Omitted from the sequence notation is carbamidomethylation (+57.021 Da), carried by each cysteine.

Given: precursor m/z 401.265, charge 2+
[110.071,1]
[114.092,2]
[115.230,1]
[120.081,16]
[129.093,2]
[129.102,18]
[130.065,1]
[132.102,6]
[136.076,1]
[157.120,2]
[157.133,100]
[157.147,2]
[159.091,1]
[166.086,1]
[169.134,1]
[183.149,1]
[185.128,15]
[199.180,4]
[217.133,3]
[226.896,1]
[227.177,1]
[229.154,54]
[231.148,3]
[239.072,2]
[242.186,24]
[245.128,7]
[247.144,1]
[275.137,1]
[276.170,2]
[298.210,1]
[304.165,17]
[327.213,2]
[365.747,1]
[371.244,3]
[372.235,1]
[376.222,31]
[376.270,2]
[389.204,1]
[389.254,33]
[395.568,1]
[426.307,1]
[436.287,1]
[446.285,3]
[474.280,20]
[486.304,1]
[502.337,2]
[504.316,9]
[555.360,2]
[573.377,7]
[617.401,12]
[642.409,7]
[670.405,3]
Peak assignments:
y1 +L 132.102
y2 +P 229.154
y3 +F 376.222
y4 +K 504.316
y5 +I 617.401
y6^2 +I 365.747
b2 +AI 185.128
b3 +I 298.210
b4 +K 426.307
b5 +F 573.377
y1-H2O 114.092
y4-H2O 486.304
b5-H2O 555.360
a2 157.133
int II-CO 199.180
int FP-CO 217.133
int II 227.177
int IK 242.186
int FP 245.128
int KF 276.170
int IKF 389.254
int IIKF 502.337
immonium F 120.081
Top candidate: AIIKFPL (confidence 0.99)
Mods: none; Elemental formula: C41H68N8O8; Calculated monoisotopic mass: 800.5160 Da; Bonds covered: 6 of 6; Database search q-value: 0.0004; Measured neutral mass: 800.515 Da; Order not fixed by the main ion series: none

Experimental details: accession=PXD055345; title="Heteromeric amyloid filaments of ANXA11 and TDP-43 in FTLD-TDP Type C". Source organism: Homo sapiens. Experimental condition: material: prefrontal cortex, sarkosyl-insoluble filament extract; clinical group: FTLD-TDP type C; extract: sarkosyl-insoluble, chymotrypsin digest; fraction: 5. Proteins were digested with chymotrypsin. Tandem mass spectra were obtained on Q Exactive Plus by means of HCD fragmentation.